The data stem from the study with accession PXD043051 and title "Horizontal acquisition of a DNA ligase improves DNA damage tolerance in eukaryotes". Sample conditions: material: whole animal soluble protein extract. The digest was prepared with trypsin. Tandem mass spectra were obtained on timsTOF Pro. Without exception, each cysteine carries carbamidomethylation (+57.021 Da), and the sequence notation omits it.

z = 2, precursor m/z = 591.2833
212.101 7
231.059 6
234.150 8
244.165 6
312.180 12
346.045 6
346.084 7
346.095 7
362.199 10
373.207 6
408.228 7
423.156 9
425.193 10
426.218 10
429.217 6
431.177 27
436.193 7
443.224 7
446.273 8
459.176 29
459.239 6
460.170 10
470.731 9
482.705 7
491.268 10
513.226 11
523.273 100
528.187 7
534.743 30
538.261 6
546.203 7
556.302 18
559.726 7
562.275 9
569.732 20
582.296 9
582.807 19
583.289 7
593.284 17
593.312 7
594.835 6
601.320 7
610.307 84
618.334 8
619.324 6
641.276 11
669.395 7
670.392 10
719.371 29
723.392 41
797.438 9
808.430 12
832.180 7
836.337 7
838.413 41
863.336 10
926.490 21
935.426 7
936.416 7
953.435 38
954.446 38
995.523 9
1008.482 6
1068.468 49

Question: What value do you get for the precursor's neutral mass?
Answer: A neutral mass of 1180.552 Da follows from (m/z − 1.00728) × 2.

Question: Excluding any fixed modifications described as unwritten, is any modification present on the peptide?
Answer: No, nothing to report.

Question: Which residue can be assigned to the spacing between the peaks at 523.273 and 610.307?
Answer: A gap of 87.034 fits serine (S), residue mass 87.032.

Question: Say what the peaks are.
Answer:
212.101 PN internal
312.180 y2
362.199 y6^2+
426.218 y3
431.177 a4
436.193 SPNH internal
459.176 b4
523.273 y4
534.743 y9^2+
593.284 y5-17
610.307 y5
641.276 b6-18
723.392 y6
838.413 y7
935.426 y8-18
936.416 y8-17
953.435 y8
954.446 y8 isotope
1068.468 y9

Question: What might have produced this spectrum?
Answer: IDDDLSPNHR
P(correct): 0.99

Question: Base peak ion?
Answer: The peak at m/z 523.273 is assigned to y4, which represents the last 4 residues (PNHR), charge 1+.

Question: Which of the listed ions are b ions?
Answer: b4.

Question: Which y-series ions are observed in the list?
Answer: y2, y3, y4, y5, y6, y7, y8 and y9.